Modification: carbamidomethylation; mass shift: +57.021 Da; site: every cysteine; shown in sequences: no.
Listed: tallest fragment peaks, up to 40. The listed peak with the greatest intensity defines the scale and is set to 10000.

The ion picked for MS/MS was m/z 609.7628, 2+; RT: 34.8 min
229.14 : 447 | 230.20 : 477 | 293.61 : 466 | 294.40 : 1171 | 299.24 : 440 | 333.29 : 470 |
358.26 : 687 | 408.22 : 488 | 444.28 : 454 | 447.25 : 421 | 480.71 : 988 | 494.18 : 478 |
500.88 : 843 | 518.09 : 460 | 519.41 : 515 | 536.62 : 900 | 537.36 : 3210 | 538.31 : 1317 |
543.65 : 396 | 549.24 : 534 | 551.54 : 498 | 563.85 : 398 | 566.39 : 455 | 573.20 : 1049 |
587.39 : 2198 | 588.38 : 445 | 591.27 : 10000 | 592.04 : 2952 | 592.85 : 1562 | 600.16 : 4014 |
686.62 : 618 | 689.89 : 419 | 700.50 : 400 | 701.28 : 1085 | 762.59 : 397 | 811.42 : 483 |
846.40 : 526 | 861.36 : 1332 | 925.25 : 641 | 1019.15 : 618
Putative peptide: NDQCYEDIR(+6.02) [probable, 85%]
Modified residues: a heavy SILAC label on R9
Intensity explained: 13%
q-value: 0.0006
Measured neutral mass: 1217.511 Da
Order taken from the database: N1-D2, Y5-D7, I8-R9
Peak identities: y2 294.40, y5 701.28, y6 861.36, b2 230.20, b3 358.26, b4 518.09, b7 925.25

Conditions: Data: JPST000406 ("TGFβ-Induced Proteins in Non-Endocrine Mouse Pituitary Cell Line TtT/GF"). Sample origin: Mus musculus. The sample: strain: TtT/GF; material: cultured cells; silac mix: vehicle (light) and SB431542 TGFβ receptor I inhibitor (heavy); fraction: fraction 2. The protease used was trypsin. These spectra were measured on LTQ Orbitrap. Low-resolution MS/MS; allow 0.5 m/z on fragment masses.